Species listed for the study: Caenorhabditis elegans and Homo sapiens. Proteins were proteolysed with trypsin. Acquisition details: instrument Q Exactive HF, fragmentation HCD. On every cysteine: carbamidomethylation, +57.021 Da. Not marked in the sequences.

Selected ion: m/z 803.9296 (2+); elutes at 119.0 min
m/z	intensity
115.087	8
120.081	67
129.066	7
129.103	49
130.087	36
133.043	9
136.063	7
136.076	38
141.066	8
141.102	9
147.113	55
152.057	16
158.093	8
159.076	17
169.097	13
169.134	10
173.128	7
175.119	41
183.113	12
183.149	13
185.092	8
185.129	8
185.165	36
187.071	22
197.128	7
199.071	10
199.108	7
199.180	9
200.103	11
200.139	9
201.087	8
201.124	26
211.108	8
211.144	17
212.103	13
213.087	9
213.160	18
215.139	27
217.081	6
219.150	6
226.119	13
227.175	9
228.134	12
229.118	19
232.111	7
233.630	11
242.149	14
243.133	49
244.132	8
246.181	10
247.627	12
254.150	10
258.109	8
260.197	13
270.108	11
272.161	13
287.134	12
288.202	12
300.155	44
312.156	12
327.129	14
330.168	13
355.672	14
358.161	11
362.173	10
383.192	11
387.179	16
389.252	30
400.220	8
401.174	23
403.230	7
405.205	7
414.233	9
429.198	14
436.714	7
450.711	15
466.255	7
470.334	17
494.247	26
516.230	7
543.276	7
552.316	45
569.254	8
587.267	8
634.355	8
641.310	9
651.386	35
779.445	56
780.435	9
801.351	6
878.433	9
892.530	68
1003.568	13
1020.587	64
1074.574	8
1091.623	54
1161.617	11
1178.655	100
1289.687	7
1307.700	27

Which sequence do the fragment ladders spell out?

Precursor m/z 803.9296 at 2+ works out to 1605.845 Da neutral mass.

In the y series, reading runs from the C-terminus and begins at water plus a proton (19.018):
y1 175.119: +156.101 = R
y2 288.202: +113.083 = L/I
y3 389.252: +101.050 = T
y4 552.316: +163.064 = Y
y5 651.386: +99.070 = V
y6 779.445: +128.059 = Q
y7 892.530: +113.085 = L/I
y8 1020.587: +128.057 = Q
y9 1091.623: +71.036 = A
y10 1178.655: +87.032 = S
y11 1307.700: +129.045 = E
Last y ion to MH+: 299.15 = possibly L/I + W

Start at 1.007 (a proton) and follow the b series from the N-terminus:
b? 187.071: +186.064 = possibly W, or A + D, or E + G
b? 300.155: +113.084 = L/I
b? 429.198: +129.043 = E
b? 516.230: +87.032 = S
b? 587.267: +71.037 = A

Partial sequence: [186.064]LESAQLQVYTLR. L stands for leucine or isoleucine, which have the same mass.

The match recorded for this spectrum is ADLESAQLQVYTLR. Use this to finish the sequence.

- AD: calculated 186.064, observed 186.064
Calculated mass 1605.836 Da; observed 1605.845 Da.

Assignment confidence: 0.99
Peak assignments: {"136.076": "imm Y", "158.093": "y1-NH3", "159.076": "a2", "175.119": "y1", "187.071": "b2", "197.128": "int TL-H2O", "199.071": "int ES-H2O", "200.103": "int AQ", "200.139": "int QV-CO", "201.124": "int DL-CO", "215.139": "int TL", "217.081": "int ES", "228.134": "int QV", "229.118": "int DL", "242.149": "int QL", "243.133": "int LE", "272.161": "a3", "287.134": "int SAQ", "288.202": "y2", "300.155": "b3", "312.156": "int LES-H2O", "330.168": "int LES", "358.161": "int DLE", "389.252": "y3", "400.220": "int SAQL", "429.198": "b4", "516.230": "b5", "552.316": "y4", "569.254": "b6-H2O", "587.267": "b6", "634.355": "y5-NH3", "651.386": "y5", "779.445": "y6", "892.530": "y7", "1003.568": "y8-NH3", "1020.587": "y8", "1091.623": "y9", "1161.617": "y10-NH3", "1178.655": "y10", "1289.687": "y11-H2O", "1307.700": "y11"}